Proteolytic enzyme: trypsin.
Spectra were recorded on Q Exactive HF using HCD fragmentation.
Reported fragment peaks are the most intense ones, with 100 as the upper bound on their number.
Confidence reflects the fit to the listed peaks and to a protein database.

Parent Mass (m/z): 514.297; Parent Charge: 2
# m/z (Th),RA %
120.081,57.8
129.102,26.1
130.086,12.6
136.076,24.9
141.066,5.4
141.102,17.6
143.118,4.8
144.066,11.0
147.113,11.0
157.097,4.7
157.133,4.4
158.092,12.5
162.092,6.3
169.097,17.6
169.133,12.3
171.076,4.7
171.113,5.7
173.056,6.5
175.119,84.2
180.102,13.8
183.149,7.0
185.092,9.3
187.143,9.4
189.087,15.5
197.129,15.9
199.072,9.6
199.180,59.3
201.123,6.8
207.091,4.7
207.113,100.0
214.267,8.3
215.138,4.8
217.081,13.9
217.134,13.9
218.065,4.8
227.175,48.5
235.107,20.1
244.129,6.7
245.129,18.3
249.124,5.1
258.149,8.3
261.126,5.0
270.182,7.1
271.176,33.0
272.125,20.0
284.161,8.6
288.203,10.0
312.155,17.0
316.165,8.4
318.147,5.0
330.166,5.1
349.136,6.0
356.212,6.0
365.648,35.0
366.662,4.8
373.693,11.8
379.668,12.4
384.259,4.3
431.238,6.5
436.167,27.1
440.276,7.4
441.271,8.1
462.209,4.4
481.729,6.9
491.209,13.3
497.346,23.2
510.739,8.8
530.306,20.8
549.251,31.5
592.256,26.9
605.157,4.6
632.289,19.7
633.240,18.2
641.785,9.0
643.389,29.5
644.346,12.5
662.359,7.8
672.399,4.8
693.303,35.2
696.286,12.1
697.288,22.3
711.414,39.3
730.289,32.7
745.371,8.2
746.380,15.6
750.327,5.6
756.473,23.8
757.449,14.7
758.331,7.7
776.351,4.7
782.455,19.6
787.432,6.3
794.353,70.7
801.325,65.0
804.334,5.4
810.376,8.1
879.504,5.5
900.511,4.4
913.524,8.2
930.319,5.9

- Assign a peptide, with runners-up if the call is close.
  1. DGVIIVNAAR (0.99)

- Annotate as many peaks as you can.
  y1 (175.12); y6 (643.39); y7 (756.47); y5 (530.31); b3 (272.13); y1-NH3 (158.09); a3 (244.13); y4 (431.24); b2 (173.06)

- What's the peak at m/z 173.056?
  It is b2 at m/z 173.056: the first 2 residues (DG), charge 1+.

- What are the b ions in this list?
  b2 and b3.

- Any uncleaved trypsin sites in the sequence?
  No site was missed.